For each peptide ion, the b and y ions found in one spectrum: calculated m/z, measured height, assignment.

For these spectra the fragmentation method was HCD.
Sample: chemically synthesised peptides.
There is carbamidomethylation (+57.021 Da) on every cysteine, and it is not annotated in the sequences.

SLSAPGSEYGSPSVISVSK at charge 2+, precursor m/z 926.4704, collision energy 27
```text
- 147.113, 2 = y1
- 201.123, 4 = b2
- 234.145, 8 = y2
- 288.155, 2 = b3
- 359.193, 14 = b4
- 420.245, 11 = y4
- 533.329, 6 = y5
- 729.341, 5 = b8
- 747.378, 100 = y15^2+
- 816.483, 14 = y8
- 903.515, 3 = y9
- 960.536, 18 = y10
- 1123.599, 14 = y11
- 1252.642, 6 = y12
- 1339.674, 4 = y13
- 1396.695, 8 = y14
- 1493.748, 34 = y15
```

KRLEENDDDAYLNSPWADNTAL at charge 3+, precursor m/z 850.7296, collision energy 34
```text
- 132.102, 100 = y1
- 203.139, 70 = y2
- 443.225, 25 = b7^2+
- 500.738, 18 = b8^2+
- 558.252, 96 = b9^2+
- 593.770, 99 = b10^2+
- 656.373, 24 = b5
- 675.302, 81 = b11^2+
- 731.844, 54 = b12^2+
- 788.866, 23 = b13^2+
- 832.382, 35 = b14^2+
- 880.908, 13 = b15^2+
- 885.442, 27 = b7
- 887.426, 12 = y8
- 973.948, 14 = b16^2+
- 974.458, 17 = y9
- 1000.469, 16 = b8
- 1115.496, 47 = b9
- 1186.533, 37 = b10
- 1349.597, 31 = b11
```

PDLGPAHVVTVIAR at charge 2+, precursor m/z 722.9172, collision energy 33
```text
- 175.119, 51 = y1
- 213.087, 59 = b2
- 246.156, 13 = y2
- 326.171, 22 = b3
- 359.240, 14 = y3
- 383.193, 13 = b4
- 447.780, 29 = y8^2+
- 531.825, 38 = y10^2+
- 551.282, 10 = b6
- 559.356, 16 = y5
- 560.335, 74 = y11^2+
- 616.877, 100 = y12^2+
- 658.425, 57 = y6
- 674.391, 28 = y13^2+
- 688.341, 23 = b7
- 757.493, 52 = y7
- 787.410, 10 = b8
- 894.552, 51 = y8
- 965.589, 14 = y9
- 1062.642, 34 = y10
- 1119.663, 36 = y11
```

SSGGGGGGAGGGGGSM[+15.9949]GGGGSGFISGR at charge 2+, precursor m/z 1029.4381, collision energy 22
```text
- 175.119, 12 = y1
- 232.140, 42 = y2
- 319.172, 100 = y3
- 432.257, 34 = y4
- 460.179, 6 = b7
- 517.200, 8 = b8
- 579.325, 12 = y5
- 588.237, 29 = b9
- 636.346, 22 = y6
- 645.259, 11 = b10
- 702.280, 12 = b11
- 723.378, 13 = y7
- 735.823, 4 = y18^2+
- 759.302, 8 = b12
- 771.342, 3 = y19^2+
- 780.400, 13 = y8
- 799.852, 9 = y20^2+
- 816.323, 10 = b13
- 828.363, 25 = y21^2+
- 837.421, 17 = y9
- 856.874, 29 = y22^2+
- 873.345, 7 = b14
- 885.385, 29 = y23^2+
- 894.443, 14 = y10
- 913.895, 32 = y24^2+
- 942.406, 99 = y25^2+
- 951.464, 40 = y11
- 960.377, 9 = b15
- 985.922, 10 = y26^2+
- 1098.500, 13 = y12
- 1107.412, 14 = b16
- 1164.433, 6 = b17
- 1185.532, 12 = y13
- 1221.455, 5 = b18
- 1242.553, 13 = y14
- 1278.476, 7 = b19
- 1299.575, 15 = y15
- 1335.498, 6 = b20
- 1356.596, 21 = y16
- 1413.618, 22 = y17
- 1422.530, 8 = b21
- 1470.639, 44 = y18
- 1479.551, 3 = b22
- 1541.676, 8 = y19
- 1598.698, 9 = y20
- 1626.620, 7 = b23
- 1655.719, 5 = y21
- 1739.704, 19 = b24
- 1826.736, 4 = b25
- 1826.783, 4 = y24
```